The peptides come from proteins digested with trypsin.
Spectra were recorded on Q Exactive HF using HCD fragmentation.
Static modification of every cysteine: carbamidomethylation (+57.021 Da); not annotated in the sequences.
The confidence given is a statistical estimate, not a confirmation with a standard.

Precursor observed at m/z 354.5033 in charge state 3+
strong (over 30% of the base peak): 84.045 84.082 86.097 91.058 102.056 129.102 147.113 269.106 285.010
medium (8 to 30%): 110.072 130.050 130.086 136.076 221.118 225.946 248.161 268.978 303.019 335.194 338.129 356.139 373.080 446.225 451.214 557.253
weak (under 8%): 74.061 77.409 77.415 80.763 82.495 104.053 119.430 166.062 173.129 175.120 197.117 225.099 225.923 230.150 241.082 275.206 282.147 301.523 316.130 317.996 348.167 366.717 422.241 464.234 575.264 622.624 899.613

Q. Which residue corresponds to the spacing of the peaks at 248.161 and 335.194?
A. The gap is 87.033, which matches serine (S), residue mass 87.032.

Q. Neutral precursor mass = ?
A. Subtract 1.00728 from the m/z and multiply the result by 3: 1060.488 Da.

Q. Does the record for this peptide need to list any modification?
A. No.

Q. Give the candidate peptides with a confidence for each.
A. MHSLEESTK
Probability correct: 0.99
Lower-ranked matches: none close

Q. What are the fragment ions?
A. 74.06 is y1^2, 84.05 is imm E-H2O, 84.08 is imm K-NH3, 86.10 is imm L/I, 102.06 is imm E, 104.05 is imm M, 110.07 is imm H, 129.10 is y1-H2O, 130.09 is y1-NH3, 147.11 is y1, 230.15 is y2-H2O, 248.16 is y2, 269.11 is b2, 335.19 is y3, 338.13 is b3-H2O, 356.14 is b3, 446.23 is y4-H2O, 451.21 is b4-H2O, 464.23 is y4, 575.26 is y5-H2O

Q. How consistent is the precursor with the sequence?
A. With a calculated m/z of 354.5026, the error comes to +2.0 ppm.

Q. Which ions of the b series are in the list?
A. b2 and b3.

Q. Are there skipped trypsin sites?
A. No site was missed.

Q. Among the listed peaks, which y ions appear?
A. y1, y2, y3 and y4.